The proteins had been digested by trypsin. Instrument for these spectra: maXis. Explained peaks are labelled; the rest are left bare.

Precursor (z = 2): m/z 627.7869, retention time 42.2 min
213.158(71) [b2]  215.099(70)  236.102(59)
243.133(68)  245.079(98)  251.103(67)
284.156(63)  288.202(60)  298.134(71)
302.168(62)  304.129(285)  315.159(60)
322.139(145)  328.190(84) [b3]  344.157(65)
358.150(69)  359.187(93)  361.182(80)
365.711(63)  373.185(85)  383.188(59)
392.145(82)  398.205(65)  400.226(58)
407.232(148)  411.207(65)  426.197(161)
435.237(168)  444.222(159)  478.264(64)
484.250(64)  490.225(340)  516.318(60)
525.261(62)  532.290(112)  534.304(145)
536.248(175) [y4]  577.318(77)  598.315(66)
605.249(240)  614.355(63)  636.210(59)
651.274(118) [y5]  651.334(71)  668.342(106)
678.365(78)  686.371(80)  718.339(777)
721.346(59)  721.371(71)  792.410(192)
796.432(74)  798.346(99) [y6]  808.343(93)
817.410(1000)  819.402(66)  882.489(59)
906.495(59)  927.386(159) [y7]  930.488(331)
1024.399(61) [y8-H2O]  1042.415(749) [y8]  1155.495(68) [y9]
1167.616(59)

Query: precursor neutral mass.
1253.559 Da; that is (m/z − 1.00728) times 2.

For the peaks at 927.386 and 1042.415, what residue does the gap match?
Gap of 115.029 observed, consistent with residue mass 115.027 for aspartate (D).

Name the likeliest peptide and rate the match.
#1 VIDEFDEMTR (confidence 99%)

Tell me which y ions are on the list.
y4, y5, y6, y7, y8 and y9.

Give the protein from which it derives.
Jasmonoyl--L-amino acid synthetase JAR1 (JAR1, Q9SKE2), residues 13 to 22 (not unique: other genes encoding it, 1).

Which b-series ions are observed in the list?
b2 and b3.